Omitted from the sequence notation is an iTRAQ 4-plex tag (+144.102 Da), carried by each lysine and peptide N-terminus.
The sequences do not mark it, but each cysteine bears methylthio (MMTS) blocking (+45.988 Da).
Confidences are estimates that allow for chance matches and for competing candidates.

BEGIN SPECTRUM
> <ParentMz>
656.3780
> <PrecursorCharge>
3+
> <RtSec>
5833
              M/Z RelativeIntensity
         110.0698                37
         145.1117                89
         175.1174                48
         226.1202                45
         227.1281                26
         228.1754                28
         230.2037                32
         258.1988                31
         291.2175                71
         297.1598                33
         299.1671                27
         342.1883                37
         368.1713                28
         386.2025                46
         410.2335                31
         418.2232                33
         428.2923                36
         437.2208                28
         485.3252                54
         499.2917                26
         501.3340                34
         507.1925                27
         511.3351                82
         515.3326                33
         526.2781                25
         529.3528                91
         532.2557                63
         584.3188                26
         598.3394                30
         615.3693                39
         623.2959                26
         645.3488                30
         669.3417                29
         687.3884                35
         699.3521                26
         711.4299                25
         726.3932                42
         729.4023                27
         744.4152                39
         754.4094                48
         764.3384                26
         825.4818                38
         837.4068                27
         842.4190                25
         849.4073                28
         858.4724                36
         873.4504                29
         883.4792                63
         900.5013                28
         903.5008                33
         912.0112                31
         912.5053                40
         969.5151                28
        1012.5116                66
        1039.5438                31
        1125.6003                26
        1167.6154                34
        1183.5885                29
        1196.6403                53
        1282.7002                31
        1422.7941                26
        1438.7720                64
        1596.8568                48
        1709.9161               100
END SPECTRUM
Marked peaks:
  1709.9161 y16
  529.3528 b4
  511.3351 b4-H2O
  1012.5116 y9-NH3
  1438.7720 y13
  883.4792 y8-NH3
  1196.6403 y11-NH3
  1596.8568 y15
  175.1174 y1
  825.4818 b7
  428.2923 b3
  515.3326 y4
  410.2335 int PQAL
  598.3394 y11-H2O++
  900.5013 y8
  1125.6003 y10-NH3
Possible identities:
  ILGTPQALEGAQEIARR | high
Calculated monoisotopic mass: 1966.1082 Da
Mass error: +2.0 ppm
Share of listed intensity explained: 33%
Bond coverage: 8 of 16
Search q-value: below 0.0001
Protein match: Holliday junction branch migration complex subunit RuvB (ruvB, A0A1S6GPV4)
Residues: 197-213
Species: Acidithiobacillus ferrooxidans
Neutral mass: 1966.112 Da

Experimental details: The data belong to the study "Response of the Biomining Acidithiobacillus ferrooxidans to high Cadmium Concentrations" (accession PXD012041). The sample was taken from Acidithiobacillus ferrooxidans ATCC 53993. The sample: strain: ATCC 53993; material: cells; itraq mix: control (114), adapted to 100 mM CdSO4 (115), 60 min shock in 75 mM CdSO4 (116). Protease used: trypsin. The mass spectrometer used for acquisition was TripleTOF 5600.